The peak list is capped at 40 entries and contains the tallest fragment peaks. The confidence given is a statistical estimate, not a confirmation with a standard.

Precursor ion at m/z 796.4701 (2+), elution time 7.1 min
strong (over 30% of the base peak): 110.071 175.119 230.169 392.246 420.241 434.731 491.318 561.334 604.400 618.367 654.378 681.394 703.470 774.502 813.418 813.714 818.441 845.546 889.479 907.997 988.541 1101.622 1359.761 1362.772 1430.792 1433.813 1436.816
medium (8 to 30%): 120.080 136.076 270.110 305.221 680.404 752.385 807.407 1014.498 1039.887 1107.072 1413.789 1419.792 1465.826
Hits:
1) (tmtpro)-SVLVAAGETATLR (prob. 99%)
Elemental formula: C63[13C]7H123N17[15N]2O22
Calculated mass: 1590.9266 Da
Error: -0.6 ppm
Matched intensity: 33%
Bond coverage: 8 of 12
From protein: Tyrosine-protein phosphatase non-receptor type substrate 1 (SIRPA, P78324)
Location: 42-54
Assignments: y1 175.119 | b1 392.246 | b2 491.318 | y5 561.334 | b3 604.400 | b4 703.470 | b5 774.502 | y8 818.441 | b6 845.546 | y9 889.479 | y10 988.541 | y11 1101.622

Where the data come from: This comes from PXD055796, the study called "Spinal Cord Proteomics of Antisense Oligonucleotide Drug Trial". organism=Homo sapiens. Digestion: trypsin. MS2 spectra: HCD, acquired on Orbitrap Astral.